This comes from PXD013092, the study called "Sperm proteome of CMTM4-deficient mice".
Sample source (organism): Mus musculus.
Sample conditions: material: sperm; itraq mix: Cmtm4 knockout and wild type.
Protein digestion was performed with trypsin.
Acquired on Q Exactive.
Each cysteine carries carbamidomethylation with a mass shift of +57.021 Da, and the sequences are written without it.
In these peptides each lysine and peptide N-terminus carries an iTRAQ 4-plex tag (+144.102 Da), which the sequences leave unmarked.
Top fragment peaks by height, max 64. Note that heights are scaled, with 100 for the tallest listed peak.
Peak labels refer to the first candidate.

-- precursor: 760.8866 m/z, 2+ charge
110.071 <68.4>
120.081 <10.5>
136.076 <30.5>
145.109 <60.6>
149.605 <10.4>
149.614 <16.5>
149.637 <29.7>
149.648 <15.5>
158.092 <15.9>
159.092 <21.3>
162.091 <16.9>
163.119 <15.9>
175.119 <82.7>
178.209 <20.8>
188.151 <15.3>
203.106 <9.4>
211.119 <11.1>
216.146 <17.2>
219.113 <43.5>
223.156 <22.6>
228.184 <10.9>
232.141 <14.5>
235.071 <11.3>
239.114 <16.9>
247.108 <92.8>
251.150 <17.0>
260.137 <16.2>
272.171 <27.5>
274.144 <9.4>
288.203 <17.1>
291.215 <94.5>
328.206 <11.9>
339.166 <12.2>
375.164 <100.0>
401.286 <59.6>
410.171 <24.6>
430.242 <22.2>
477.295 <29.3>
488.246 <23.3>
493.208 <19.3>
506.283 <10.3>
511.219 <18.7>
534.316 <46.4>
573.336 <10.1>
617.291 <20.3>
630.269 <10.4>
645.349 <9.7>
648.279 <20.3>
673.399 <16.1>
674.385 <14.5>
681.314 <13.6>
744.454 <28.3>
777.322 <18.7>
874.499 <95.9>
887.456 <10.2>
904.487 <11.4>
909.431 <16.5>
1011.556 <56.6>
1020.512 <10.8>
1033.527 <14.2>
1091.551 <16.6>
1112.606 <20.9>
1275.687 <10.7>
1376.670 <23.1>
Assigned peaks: y1 at 291.215 | y2 at 477.295 | y3 at 534.316 | y5 at 744.454 | y6 at 904.487 | y7 at 1033.527 | b1 at 260.137 | b2 at 375.164 | b3 at 488.246 | b4 at 617.291 | b5 at 777.322 | y6-NH3 at 887.456 | a1 at 232.141 | imm(W) at 159.092 | cleaved tag at 145.109
Leading candidate: DDIECPLGWK
Assignment confidence: secure, 99%
Runners-up: nothing close
Modifications: only the fixed ones | Precursor error: +0.1 ppm | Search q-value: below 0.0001 | Neutral mass: 1519.759 Da | Stretches of unproven order: P6-L7